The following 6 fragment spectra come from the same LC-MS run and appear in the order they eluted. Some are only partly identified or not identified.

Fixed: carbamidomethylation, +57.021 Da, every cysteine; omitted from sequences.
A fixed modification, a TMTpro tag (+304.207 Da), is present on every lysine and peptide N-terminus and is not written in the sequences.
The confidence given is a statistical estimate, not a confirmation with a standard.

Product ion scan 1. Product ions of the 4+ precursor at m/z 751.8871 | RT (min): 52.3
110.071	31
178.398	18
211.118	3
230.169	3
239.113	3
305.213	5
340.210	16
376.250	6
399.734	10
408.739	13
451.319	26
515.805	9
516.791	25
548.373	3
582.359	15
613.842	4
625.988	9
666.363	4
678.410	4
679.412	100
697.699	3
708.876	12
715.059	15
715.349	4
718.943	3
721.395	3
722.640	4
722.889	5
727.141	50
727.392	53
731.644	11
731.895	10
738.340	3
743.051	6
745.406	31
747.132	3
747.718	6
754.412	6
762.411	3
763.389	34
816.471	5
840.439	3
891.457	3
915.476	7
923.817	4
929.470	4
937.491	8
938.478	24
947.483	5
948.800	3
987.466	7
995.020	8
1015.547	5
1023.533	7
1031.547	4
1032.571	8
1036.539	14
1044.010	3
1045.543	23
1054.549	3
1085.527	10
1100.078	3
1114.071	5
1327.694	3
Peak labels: 451.32 y1 +K; 582.36 y2 +M; 679.41 y3 +P; 340.21 y3++; 816.47 y4 +H; 408.74 y4++; 515.81 y6++ +LT; 708.88 y10++; 747.72 y17+++; 376.25 b1 +A; 763.39 b5; 1032.57 b7 +LR; 516.79 b7++; 613.84 b9++ +PP; 987.47 b16++; 1044.01 b17++ +L; 840.44 y13-H3PO4++; 937.49 y15-H3PO4++; 1015.55 b7-NH3; 745.41 b12-H3PO4++; 938.48 b16-H3PO4++; 995.02 b17-H3PO4++; 1045.54 b18-H3PO4++; 1085.53 b18-H2O++; 1114.07 b19-H3PO4++; 727.14 p-H3PO4++++; 747.13 p-H2O++++; 211.12 TH-CO internal; 239.11 TH internal; 110.07 imm H; 305.21 tag ion; 727.39 p-H3PO4++++ isotope
Shortlist:
* ATGNDLRPPPPS[Phospho]PSSDLTHPMK as its M+1 isotope (95%)

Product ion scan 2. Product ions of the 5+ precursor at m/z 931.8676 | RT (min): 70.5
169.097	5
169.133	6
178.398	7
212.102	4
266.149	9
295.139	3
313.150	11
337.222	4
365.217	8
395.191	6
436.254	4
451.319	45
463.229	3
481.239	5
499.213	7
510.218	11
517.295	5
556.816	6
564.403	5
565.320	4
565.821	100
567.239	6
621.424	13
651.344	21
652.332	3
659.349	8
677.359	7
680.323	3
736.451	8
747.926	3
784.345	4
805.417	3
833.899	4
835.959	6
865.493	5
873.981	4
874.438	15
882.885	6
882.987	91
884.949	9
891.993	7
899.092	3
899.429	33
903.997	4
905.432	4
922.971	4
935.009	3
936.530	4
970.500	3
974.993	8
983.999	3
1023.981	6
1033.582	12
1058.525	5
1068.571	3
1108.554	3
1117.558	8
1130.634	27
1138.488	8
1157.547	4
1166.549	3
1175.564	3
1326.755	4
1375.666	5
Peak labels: 451.32 y1 +K; 564.40 y2 +I; 621.42 y3 +G; 736.45 y4 +D; 865.49 y5 +E; 936.53 y6 +A; 1033.58 y7 +P; 517.30 y7++; 1130.63 y8 +P; 565.82 y8++; 1326.76 y10 +PV; 747.93 y12++ +PA; 904.00 y15++ +PNT; 436.25 b1 +M; 651.34 b3 +SQ; 805.42 b5 +PG; 1175.56 b16++; 556.82 y8-H2O++; 874.44 b6-H3PO4; 1058.53 b8-H3PO4; 1138.49 b8-H2O; 884.95 b11-H3PO4++; 984.00 b13-H3PO4++; 1023.98 b13-H2O++; 1166.55 b16-H2O++; 1375.67 b21-H3PO4++; 169.10 PA internal; 212.10 PN internal; 266.15 PAP internal; 295.14 SQP-H2O internal; 313.15 SQP internal; 365.22 PAPV internal; 395.19 PPAE internal; 481.24 PNTPA internal; 499.21 PGDTQ internal; 510.22 PPAED internal; 567.24 PPAEDG internal
Shortlist:
* MSQPGS[Phospho]PSPKT[Phospho]PTPSTPGDTQPNTPAPVPPAEDGIK as its M+1 isotope (45%)
* MSQPGS[Phospho]PS[Phospho]PKTPTPSTPGDTQPNTPAPVPPAEDGIK as its M+1 isotope (40%)
* MSQPGSPS[Phospho]PKT[Phospho]PTPSTPGDTQPNTPAPVPPAEDGIK as its M+1 isotope (5%)

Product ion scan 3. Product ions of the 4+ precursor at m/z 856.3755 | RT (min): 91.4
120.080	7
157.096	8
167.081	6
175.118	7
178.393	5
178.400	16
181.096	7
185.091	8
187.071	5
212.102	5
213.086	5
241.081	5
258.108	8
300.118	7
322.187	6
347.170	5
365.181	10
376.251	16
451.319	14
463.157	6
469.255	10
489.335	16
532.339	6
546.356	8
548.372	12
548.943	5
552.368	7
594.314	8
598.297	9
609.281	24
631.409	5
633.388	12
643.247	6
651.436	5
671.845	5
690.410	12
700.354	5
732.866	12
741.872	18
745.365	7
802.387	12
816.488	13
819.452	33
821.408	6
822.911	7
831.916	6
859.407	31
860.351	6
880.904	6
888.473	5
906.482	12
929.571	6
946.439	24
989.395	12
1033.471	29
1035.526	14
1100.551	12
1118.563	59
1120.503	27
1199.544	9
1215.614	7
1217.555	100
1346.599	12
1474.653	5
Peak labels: 175.12 y1 +R; 322.19 y2 +F; 469.26 y3 +F; 598.30 y4 +E; 745.37 y5 +F; 802.39 y6 +G; 859.41 y7 +G; 946.44 y8 +S; 1033.47 y9 +S; 1120.50 y10 +S; 1217.56 y11 +P; 609.28 y11++; 1346.60 y12 +E; 1474.65 y13 +Q; 376.25 b1 +A; 489.34 b2 +I; 546.36 b3 +G; 633.39 b4 +S; 690.41 b5 +G; 819.45 b6 +E; 906.48 b7 +S; 1035.53 b8 +E; 1199.54 y11-H2O; 888.47 b7-H2O; 1118.56 b9-H3PO4; 1215.61 b10-H3PO4; 157.10 PS-CO internal; 167.08 PS-H2O internal; 185.09 PS internal; 187.07 GE internal; 258.11 QE internal; 463.16 T[Phospho]PPS internal; 120.08 imm F
Shortlist:
* AIGSGESET[Phospho]PPST[Phospho]PTAQEPSSSGGFEFFR as its M+1 isotope (65%)
* AIGSGESET[Phospho]PPSTPT[Phospho]AQEPSSSGGFEFFR as its M+1 isotope (10%)
* AIGSGESET[Phospho]PPS[Phospho]TPTAQEPSSSGGFEFFR as its M+1 isotope (10%)
* AIGSGESETPPS[Phospho]T[Phospho]PTAQEPSSSGGFEFFR as its M+1 isotope (5%)

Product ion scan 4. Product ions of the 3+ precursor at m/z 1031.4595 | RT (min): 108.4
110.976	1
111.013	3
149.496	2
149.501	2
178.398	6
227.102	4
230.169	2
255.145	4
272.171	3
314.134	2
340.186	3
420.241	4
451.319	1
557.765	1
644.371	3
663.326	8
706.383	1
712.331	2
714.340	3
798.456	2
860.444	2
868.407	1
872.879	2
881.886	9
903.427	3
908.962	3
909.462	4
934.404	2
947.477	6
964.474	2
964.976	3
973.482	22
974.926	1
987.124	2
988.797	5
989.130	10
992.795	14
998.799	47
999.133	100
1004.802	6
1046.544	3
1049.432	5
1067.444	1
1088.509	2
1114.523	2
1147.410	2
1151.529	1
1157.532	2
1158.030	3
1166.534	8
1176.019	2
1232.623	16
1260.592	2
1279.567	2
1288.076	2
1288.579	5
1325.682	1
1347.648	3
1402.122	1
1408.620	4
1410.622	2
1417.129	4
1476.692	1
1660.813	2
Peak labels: 272.17 y2 +PR; 644.37 y6; 860.44 y8 +SE; 947.48 y9 +S; 1046.54 y10 +V; 1232.62 y11 +W; 1347.65 y12 +D; 1476.69 y13 +E; 1660.81 y15 +AL; 908.96 y16++ +R; 973.48 y17++ +E; 1088.51 y19++ +DD; 420.24 b1 +D; 663.33 b3 +QD; 1147.41 b7; 255.15 y2-NH3; 964.47 y17-H2O++; 964.98 y17-NH3++; 1166.53 y21-H3PO4++; 1288.08 y23-H3PO4++; 934.40 b6-H3PO4; 1049.43 b7-H3PO4; 881.89 b13-H3PO4++; 974.93 b14-H3PO4++; 1176.02 b18-H3PO4++; 998.80 p-H3PO4+++; 909.46 y16++ isotope; 999.13 p-H3PO4+++ isotope; 1288.58 y23-H3PO4++ isotope
Shortlist:
* DQDSS[Phospho]DDERALEDWVSSETSALPR (60%)
* DQDS[Phospho]SDDERALEDWVSSETSALPR (35%)

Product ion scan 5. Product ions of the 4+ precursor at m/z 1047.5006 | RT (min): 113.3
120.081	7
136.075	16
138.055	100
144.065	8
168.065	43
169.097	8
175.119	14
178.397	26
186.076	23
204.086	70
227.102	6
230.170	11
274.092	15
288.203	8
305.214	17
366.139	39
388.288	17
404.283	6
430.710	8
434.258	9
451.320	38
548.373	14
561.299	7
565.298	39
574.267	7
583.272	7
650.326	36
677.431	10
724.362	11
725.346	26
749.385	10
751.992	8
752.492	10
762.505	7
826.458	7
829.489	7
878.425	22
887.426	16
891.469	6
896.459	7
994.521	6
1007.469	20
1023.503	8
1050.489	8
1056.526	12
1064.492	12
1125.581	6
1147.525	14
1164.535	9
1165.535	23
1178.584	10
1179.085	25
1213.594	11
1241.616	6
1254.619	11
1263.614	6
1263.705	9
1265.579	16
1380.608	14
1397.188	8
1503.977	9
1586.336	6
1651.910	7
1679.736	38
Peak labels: 175.12 y1 +R; 561.30 y5; 724.36 y6 +Y; 887.43 y7 +Y; 1050.49 y8 +Y; 1164.54 y9 +N; 1265.58 y10 +T; 1380.61 y11 +D; 1679.74 y14 +PAM; 1056.53 y15++ +K; 1178.58 y17++ +PF; 434.26 b1 +E; 565.30 b2 +M; 749.39 b4 +PS; 878.43 b5 +E; 1007.47 b6 +E; 1064.49 b7 +G; 1165.54 b8 +T; 1263.61 y19-H3PO4++; 1147.53 b8-H2O; 677.43 PFK internal; 120.08 imm F; 136.08 imm Y; 305.21 tag ion; 1179.09 y17++ isotope
Shortlist:
* EMPSEEGTLNGLTS[Phospho]PFKPAMDTNYYYSAVER as its M+1 isotope (90%)
* EMPSEEGTLNGLT[Phospho]SPFKPAMDTNYYYSAVER as its M+1 isotope (5%)

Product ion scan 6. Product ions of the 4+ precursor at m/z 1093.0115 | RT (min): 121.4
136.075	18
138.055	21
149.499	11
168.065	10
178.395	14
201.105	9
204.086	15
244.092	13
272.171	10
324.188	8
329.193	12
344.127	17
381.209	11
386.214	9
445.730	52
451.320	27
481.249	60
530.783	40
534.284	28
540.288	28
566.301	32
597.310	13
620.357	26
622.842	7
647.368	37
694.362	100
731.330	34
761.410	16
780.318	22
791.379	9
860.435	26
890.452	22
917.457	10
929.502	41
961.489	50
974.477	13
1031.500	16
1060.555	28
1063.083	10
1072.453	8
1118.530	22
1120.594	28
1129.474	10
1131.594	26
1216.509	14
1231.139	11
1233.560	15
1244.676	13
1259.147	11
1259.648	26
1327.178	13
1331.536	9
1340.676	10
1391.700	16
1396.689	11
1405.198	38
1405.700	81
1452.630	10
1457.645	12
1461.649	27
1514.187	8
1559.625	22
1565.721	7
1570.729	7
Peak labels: 272.17 y2 +PR; 329.19 y3 +G; 386.21 y4 +G; 540.29 y6 +PG; 597.31 y7 +G; 694.36 y8 +P; 1072.45 y12; 1129.47 y13 +G; 1216.51 y14 +S; 1331.54 y15 +D; 1559.63 y17 +PM; 780.32 y17++; 534.28 b2 +ND; 647.37 b3 +I; 761.41 b4 +N; 890.45 b5 +E; 961.49 b6 +A; 1060.56 b7 +V; 1131.59 b8 +A; 1244.68 b9 +L; 929.50 b14++; 1063.08 b17++ +PGL; 1120.59 b18++ +D; 1259.15 b21++ +YGG; 1340.68 b22++ +Y; 1405.20 b23++ +E; 860.44 y10-H3PO4; 917.46 y11-H3PO4; 974.48 y12-H3PO4; 1031.50 y13-H3PO4; 1118.53 y14-H3PO4; 1233.56 y15-H3PO4; 1461.65 y17-H3PO4; 731.33 y17-H3PO4++; 1396.69 b23-NH3++; 244.09 NE internal; 344.13 PMD internal; 136.08 imm Y; 1259.65 b21++ isotope; 1405.70 b23++ isotope
Shortlist:
* NDINEAVALLTNERPGLDYGGYEPMDSGGGPS[Phospho]PGPGGGPR as its M+1 isotope (99%)

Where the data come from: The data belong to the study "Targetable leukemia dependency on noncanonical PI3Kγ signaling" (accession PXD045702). Sample organism: Homo sapiens. The study examines the dependency of acute leukemia cells on noncanonical PI3Kγ signaling, including PAK1 as a substrate, and the effects of the PI3Kγ inhibitor eganelisib. These runs are two injections of one TMTpro-18plex multiplexed phosphopeptide-enriched sample, so the conditions are mixed within each run. Sample details: extract: phosphopeptide enrichment (Fe-NTA). Peptides were produced with trypsin as the protease. Instrument used: Orbitrap Fusion Lumos. Fragmentation used: HCD.